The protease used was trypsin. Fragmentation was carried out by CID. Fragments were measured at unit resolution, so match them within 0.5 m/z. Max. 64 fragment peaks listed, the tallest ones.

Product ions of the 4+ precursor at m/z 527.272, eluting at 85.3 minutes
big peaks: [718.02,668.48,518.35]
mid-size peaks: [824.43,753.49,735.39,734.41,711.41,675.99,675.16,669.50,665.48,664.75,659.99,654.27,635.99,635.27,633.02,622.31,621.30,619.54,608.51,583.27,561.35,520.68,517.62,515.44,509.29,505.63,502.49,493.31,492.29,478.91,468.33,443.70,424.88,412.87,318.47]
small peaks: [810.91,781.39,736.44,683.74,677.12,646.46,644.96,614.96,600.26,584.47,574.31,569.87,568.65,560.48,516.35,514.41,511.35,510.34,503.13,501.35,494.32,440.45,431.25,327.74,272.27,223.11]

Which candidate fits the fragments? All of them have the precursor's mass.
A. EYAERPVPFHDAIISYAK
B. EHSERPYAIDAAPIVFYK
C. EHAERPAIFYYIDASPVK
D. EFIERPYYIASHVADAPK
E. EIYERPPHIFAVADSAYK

Option: E; peptide: EIYERPPHIFAVADSAYK. Matched b and y ion counts: 7 for A, 9 for B, 4 for C, 11 for D and 14 for E.

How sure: firm
Marked peaks: 668.48 b11-H2O++; 718.02 b12-H2O++; 659.99 y12++ or y17+++; 654.27 y6; 583.27 y5; 753.49 y7 or b13-H2O++; 735.39 y7-H2O; 633.02 b10-H2O++; 468.33 y4; 824.43 y8; 412.87 y8++